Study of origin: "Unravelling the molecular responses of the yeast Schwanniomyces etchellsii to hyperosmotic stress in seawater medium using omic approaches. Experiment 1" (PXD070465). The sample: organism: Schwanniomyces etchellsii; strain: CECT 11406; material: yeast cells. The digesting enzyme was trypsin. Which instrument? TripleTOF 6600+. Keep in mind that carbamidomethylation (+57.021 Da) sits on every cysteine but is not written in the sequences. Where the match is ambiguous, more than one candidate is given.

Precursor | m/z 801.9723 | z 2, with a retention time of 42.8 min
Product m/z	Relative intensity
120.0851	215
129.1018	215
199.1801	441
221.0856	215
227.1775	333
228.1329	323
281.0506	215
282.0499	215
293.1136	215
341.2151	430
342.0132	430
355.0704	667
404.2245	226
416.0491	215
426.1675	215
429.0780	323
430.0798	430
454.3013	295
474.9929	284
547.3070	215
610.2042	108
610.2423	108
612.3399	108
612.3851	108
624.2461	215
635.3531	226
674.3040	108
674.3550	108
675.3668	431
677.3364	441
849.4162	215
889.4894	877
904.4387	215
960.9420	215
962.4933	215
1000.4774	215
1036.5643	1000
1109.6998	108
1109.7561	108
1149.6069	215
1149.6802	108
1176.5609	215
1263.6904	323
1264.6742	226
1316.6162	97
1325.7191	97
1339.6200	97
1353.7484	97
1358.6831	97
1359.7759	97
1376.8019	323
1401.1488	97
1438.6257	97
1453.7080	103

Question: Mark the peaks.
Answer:
547.3070: y4
675.3668: y5
889.4894: y7
1036.5643: y8
1263.6904: y10
227.1775: b2
454.3013: b4
199.1801: a2

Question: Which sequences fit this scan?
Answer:
* ILLNIFTLQQMLR (confident)

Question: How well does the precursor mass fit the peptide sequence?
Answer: Error in ppm: -1.7 (calculated m/z 801.9736).

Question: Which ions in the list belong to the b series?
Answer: b2 and b4.